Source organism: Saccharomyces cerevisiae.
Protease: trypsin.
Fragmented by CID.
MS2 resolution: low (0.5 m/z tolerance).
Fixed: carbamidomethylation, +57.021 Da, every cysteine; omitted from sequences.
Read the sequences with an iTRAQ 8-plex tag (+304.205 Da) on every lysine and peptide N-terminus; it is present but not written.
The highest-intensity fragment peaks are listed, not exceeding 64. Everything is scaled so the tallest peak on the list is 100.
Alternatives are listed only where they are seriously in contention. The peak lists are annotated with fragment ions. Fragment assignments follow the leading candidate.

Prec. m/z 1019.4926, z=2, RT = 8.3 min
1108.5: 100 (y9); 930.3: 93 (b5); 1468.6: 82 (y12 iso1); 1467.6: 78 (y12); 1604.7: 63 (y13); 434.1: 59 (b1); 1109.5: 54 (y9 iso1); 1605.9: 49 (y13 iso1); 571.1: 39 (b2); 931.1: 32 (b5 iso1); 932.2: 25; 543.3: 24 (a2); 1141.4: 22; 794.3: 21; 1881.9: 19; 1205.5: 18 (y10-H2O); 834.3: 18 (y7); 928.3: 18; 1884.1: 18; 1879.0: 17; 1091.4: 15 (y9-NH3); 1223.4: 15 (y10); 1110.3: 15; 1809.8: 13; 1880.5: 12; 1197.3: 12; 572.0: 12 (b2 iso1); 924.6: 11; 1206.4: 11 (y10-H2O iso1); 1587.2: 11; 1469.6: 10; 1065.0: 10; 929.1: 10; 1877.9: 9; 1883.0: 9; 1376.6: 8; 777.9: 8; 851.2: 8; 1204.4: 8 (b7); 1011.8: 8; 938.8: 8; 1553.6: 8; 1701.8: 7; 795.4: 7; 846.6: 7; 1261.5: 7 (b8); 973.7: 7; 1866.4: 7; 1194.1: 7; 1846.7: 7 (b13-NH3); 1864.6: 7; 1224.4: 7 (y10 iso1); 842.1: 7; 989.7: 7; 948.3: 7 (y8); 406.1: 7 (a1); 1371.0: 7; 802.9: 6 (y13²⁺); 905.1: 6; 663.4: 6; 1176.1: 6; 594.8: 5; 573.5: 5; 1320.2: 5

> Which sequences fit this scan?
EHPFDCNGPTQIYR
How sure: high

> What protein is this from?
Low specificity L-threonine aldolase (GLY1, P37303), residues 353 to 366.